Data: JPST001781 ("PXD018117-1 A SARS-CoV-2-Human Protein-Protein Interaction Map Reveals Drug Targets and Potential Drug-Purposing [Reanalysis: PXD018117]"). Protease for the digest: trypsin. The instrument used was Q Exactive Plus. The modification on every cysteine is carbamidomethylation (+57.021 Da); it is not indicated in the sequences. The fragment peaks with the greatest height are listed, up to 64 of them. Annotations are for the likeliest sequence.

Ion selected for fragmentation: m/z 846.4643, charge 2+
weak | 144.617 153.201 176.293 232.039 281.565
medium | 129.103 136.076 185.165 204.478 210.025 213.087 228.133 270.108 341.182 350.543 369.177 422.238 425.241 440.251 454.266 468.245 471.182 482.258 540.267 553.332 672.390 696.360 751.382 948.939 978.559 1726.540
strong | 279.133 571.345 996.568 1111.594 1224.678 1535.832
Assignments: y5 at 571.345, y6 +T at 672.390, y9 +PNL at 996.568, y10 +D at 1111.594, y11 +L at 1224.678, y14 +PDV at 1535.832, b4 at 369.177, b5 +V at 468.245, b7 +LD at 696.360, y5-H2O at 553.332, y9-H2O at 978.559, a2 at 129.103, a4 at 341.182, a5 at 440.251, PD internal at 213.087, NL internal at 228.133, GPD internal at 270.108, PDVL internal at 425.241, PDVLD internal at 540.267
Putative peptide: VGPDVLDPNLTPEVVK [fairly confident, 90%]
Calculated mass: 1690.9142 Da; Error: -0.1 ppm; Share of listed intensity explained: 74%; Observed mass: 1690.914 Da